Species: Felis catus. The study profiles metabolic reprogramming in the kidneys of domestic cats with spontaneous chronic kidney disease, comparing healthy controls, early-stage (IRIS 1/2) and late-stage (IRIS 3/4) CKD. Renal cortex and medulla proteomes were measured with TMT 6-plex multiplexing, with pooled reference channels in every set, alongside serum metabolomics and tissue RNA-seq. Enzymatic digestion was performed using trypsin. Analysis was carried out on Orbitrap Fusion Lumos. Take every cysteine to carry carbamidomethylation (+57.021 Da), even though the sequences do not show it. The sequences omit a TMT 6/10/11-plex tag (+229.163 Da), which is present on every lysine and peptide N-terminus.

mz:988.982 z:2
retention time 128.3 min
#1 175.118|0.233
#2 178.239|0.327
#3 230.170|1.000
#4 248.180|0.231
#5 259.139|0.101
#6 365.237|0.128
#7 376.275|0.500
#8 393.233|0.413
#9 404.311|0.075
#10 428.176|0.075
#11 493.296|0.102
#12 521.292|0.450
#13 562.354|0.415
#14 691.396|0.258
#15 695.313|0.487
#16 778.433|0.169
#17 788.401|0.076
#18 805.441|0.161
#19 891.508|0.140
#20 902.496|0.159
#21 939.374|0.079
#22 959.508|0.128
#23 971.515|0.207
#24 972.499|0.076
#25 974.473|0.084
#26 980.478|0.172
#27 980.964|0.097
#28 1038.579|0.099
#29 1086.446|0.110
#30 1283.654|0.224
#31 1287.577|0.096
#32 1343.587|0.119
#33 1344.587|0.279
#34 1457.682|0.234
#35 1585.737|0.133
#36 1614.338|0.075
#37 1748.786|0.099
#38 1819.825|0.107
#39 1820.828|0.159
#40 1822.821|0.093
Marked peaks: 175.118 (y1), 230.170 (tag ion), 259.139 (y2-NH3), 365.237 (a1), 393.233 (b1), 493.296 (a2), 521.292 (b2), 691.396 (b4), 695.313 (y6), 778.433 (b5), 891.508 (b6), 939.374 (y8), 1038.579 (b7), 1086.446 (y9), 1343.587 (y12)
Ranking:
- YQLGSLFEDTCSATR (prob. 0.99)
Chemical formula: C82[13C]4H134N21[15N]O29S
Calculated monoisotopic mass: 1975.9512 Da
Intensity explained: 48%
Protein's organism: Felis catus
Precursor neutral mass: 1975.949 Da
Order not shown by the fragments: E8-D9, T10-T14